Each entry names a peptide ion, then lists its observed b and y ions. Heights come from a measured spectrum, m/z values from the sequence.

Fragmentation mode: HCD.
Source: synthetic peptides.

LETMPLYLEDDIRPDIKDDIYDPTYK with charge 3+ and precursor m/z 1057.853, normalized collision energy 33
147.113 17 y1+
243.134 63 b2+
310.176 20 y2+
312.155 10 y5++
344.182 57 b3+
411.224 11 y3+
508.277 100 y4+
899.451 15 y7+
926.478 18 y15++
1106.026 9 y18++
1162.568 17 y19++
1244.100 12 y20++
1349.168 34 y22++

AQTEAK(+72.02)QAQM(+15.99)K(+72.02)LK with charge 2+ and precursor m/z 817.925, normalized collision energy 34
147.113 35 y1+
200.103 100 b2+
260.197 24 y2+
301.151 46 b3+
460.313 32 y3+
501.230 15 b5+
607.348 31 y4+
735.407 37 y5+
806.444 62 y6+
934.503 58 y7+
1134.619 48 y8+
1205.656 41 y9+
1334.698 19 y10+
1435.746 33 y11+

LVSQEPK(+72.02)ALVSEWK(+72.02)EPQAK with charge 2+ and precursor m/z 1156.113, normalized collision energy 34
147.113 8 y1+
213.160 26 b2+
218.150 16 y2+
443.261 100 y4+
557.293 13 b5+
772.420 17 y6+
1174.574 14 y9+
1273.642 11 y10+

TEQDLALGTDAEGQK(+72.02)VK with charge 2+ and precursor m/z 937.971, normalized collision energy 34
147.113 11 y1+
231.098 34 b2+
246.181 6 y2+
359.156 14 b3+
446.297 29 y3+
474.183 34 b4+
574.356 6 y4+
587.267 10 b5+
631.377 47 y5+
658.304 13 b6+
760.420 18 y6+
831.457 30 y7+
929.457 4 b9+
946.484 16 y8+
1047.532 25 y9+
1104.553 100 y10+
1217.637 71 y11+
1288.674 46 y12+
1401.758 7 y13+
1516.785 7 y14+

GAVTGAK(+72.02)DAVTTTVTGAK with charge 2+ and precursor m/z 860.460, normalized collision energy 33
129.066 8 b2+
147.113 14 y1+
218.150 4 y2+
228.134 36 b3+
275.171 19 y3+
329.182 52 b4+
376.219 51 y4+
386.203 6 b5+
457.241 19 b6+
475.287 14 y5+
576.335 25 y6+
632.343 5 y12++
657.357 6 b7+
677.383 25 y7+
746.896 7 y15++
772.384 4 b8+
778.430 94 y8+
877.499 53 y9+
948.536 55 y10+
1063.563 100 y11+
1263.679 60 y12+
1334.716 20 y13+
1391.738 50 y14+
1492.785 16 y15+

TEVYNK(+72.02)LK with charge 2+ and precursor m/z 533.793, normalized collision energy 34
147.113 24 y1+
231.098 100 b2+
260.197 8 y2+
330.166 9 b3+
460.313 16 y3+
574.356 32 y4+
737.419 79 y5+
836.488 87 y6+
965.530 6 y7+

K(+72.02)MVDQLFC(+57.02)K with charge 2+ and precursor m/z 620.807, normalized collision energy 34
147.113 81 y1+
332.164 100 b2+
431.232 60 b3+
546.259 19 b4+
674.318 14 b5+
787.402 8 b6+

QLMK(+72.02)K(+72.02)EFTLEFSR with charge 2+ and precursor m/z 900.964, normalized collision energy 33
175.119 100 y1+
242.150 36 b2+
262.151 21 y2+
373.190 27 b3+
409.219 24 y3+
538.262 20 y4+
651.346 17 y5+
752.394 25 y6+
899.462 50 y7+
1028.505 81 y8+
1228.621 99 y9+
1428.737 43 y10+
1559.777 41 y11+

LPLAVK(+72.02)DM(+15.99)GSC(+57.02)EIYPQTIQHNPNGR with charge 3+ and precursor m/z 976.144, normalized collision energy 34
175.119 80 y1+
211.144 100 b2+
395.265 9 b4+
443.236 20 y4+
631.323 18 y11++
694.338 16 y6+
822.397 17 y7+
996.476 54 b17++
1036.528 21 y9+
1261.640 72 y11+
1291.125 44 b22++
1424.703 17 y12+

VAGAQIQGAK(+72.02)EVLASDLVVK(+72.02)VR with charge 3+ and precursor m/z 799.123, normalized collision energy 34
171.113 3 b2+
175.119 12 y1+
228.134 9 b3+
274.187 2 y2+
299.171 3 b4+
474.303 5 y3+
540.314 2 b6+
573.372 6 y4+
668.373 2 b7+
672.440 6 y5+
785.524 6 y6+
800.469 100 y13++
900.551 4 y7+
987.583 6 y8+
1058.620 8 y9+
1125.590 6 b11+
1171.704 5 y10+

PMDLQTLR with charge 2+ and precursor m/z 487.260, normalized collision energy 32
175.119 82 y1+
229.101 27 b2+
288.203 19 y2+
344.127 32 b3+
373.214 3 y6++
389.251 31 y3+
457.212 1 b4+
517.309 36 y4+
585.270 1 b5+
630.393 21 y5+
745.420 96 y6+
799.402 4 b7+
876.461 100 y7+

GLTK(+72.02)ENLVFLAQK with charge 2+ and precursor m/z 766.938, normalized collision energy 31
147.113 55 y1+
171.113 64 b2+
272.160 26 b3+
275.171 32 y2+
346.208 100 y3+
353.218 1 y6++
459.293 56 y4+
464.261 1 b8++
472.277 10 b4+
531.303 4 y9++
594.337 1 b10++
601.319 11 b5+
606.361 92 y5+
631.361 10 y10++
681.885 8 y11++
705.429 51 y6+
818.513 26 y7+
828.446 6 b7+
927.515 6 b8+
932.556 56 y8+
1061.599 82 y9+
1074.583 3 b9+
1187.667 1 b10+
1258.704 1 b11+
1261.715 19 y10+
1362.763 12 y11+

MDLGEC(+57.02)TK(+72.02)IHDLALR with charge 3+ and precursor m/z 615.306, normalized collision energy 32
175.119 49 y1+
247.075 100 b2+
288.203 13 y2+
294.179 36 y5++
359.240 20 y3+
360.159 10 b3+
362.709 6 y6++
417.180 7 b4+
419.251 9 y7++
472.324 26 y4+
519.309 14 y8++
546.223 1 b5+
569.833 13 y9++
587.351 33 y5+
724.410 77 y6+
742.880 26 y12++
837.494 47 y7+
1037.610 18 y8+
1138.658 17 y9+
1484.753 1 y12+

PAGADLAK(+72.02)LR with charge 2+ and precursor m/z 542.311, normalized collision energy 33
169.097 36 b2+
175.119 36 y1+
226.119 20 b3+
288.203 7 y2+
297.156 15 b4+
412.183 8 b5+
488.319 8 y3+
525.267 2 b6+
559.356 26 y4+
672.440 33 y5+
787.467 34 y6+
858.504 9 y7+
909.504 2 b9+
915.526 100 y8+
986.563 82 y9+